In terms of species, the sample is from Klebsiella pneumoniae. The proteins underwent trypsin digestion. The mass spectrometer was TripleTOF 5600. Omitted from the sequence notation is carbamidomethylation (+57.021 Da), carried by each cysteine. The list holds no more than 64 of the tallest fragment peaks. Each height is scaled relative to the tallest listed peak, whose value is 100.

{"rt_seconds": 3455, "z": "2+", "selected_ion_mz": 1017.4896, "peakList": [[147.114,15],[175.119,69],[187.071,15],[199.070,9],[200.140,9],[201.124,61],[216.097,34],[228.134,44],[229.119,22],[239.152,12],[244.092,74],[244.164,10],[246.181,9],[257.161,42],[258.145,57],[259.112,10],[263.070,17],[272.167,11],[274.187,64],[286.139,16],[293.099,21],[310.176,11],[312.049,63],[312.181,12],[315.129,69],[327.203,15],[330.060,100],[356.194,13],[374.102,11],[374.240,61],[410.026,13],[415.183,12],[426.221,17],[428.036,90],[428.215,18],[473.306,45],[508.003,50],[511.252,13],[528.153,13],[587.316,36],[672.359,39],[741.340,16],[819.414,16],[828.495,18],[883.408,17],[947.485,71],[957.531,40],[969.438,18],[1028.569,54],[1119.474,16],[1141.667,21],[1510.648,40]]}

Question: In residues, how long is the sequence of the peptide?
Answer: 18 residues in total.

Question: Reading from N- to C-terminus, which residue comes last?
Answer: Lysine, symbol K.

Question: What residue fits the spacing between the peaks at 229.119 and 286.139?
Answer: Observed difference: 57.020. Matching residue: glycine (G). Residue mass: 57.021.

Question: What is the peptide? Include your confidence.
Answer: DLGEDM[Oxidation]DTLAENLQVVQK, secure

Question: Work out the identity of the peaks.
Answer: y1 = 147.114, a2 = 201.124, b2 = 229.119, y2-18 = 257.161, a3 = 258.145, b3 = 286.139, internal-AEN = 315.129, internal-QVV = 327.203, internal-NLQ = 356.194, y3 = 374.240, b4 = 415.183, internal-LAEN = 428.215, y4 = 473.306, y7 = 828.495, y8 = 957.531, y9 = 1028.569, y10 = 1141.667

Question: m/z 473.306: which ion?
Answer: m/z 473.306: y4, the last 4 residues (VVQK), charge 1+.

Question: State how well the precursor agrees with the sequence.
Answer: The theoretical value, m/z 1017.4884, yields a relative error of +1.2 ppm.

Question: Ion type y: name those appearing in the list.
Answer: y1, y3, y4, y7, y8, y9 and y10.

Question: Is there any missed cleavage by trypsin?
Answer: The peptide contains none.